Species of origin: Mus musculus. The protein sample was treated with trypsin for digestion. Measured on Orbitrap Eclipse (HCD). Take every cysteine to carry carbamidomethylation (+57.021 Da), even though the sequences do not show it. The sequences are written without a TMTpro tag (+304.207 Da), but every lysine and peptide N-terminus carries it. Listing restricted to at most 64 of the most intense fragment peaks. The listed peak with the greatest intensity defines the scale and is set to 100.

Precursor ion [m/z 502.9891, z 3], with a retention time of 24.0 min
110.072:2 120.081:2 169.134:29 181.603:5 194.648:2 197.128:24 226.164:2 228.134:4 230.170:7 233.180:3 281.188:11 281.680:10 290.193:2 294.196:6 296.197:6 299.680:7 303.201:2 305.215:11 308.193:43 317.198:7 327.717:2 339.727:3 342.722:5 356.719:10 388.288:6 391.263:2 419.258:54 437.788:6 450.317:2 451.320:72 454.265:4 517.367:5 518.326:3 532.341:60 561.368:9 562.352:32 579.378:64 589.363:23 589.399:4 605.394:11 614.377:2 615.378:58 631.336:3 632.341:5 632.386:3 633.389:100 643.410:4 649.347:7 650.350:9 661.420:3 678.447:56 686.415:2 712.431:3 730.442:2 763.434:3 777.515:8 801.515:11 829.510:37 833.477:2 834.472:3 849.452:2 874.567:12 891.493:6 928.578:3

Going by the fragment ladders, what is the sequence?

With m/z 502.9891 and charge 3+, the precursor has a neutral mass of 1505.945 Da.

y ions in order from the C-terminus, measured from water plus a proton (19.018):
y1 451.320: +432.302 = K(+304.21)
y2 579.378: +128.058 = Q
y3 678.447: +99.069 = V
y4 777.515: +99.068 = V
y5 874.567: +97.052 = P
MH+ - last y ion: 632.39 = a gap of unknown composition

With a proton (1.007) as the starting point, the b ladder from the N-terminus reads:
b1 419.258: +418.251 = N with the terminal +304.21
b2 532.341: +113.083 = L/I
b3 633.389: +101.048 = T
b4 730.442: +97.053 = P
b5 829.510: +99.068 = V
b6 928.578: +99.068 = V
Taking water and the last b ion from MH+ leaves 560.36 = maybe K(+304.21) + Q; order not shown

The spectrum matches NLTPVVQK, whose calculated mass is 1505.943 Da. The ladders do not distinguish L from I.

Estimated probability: 99%
Fragment annotation: PV-CO internal = 169.134, PV internal = 197.128, y1^2 = 226.164, VQ internal = 228.134, y2-NH3^2 = 281.680, y2^2 = 290.193, PVV internal = 296.197, tag ion = 305.215, y3^2 = 339.727, a1 = 391.263, b1 = 419.258, y5^2 = 437.788, y1 = 451.320, b2 = 532.341, y2-H2O = 561.368, y2-NH3 = 562.352, y2 = 579.378, a3 = 605.394, b3-H2O = 615.378, b3 = 633.389, y3-NH3 = 661.420, y3 = 678.447, b4-H2O = 712.431, b4 = 730.442, y4 = 777.515, a5 = 801.515, b5 = 829.510, y5 = 874.567, b6 = 928.578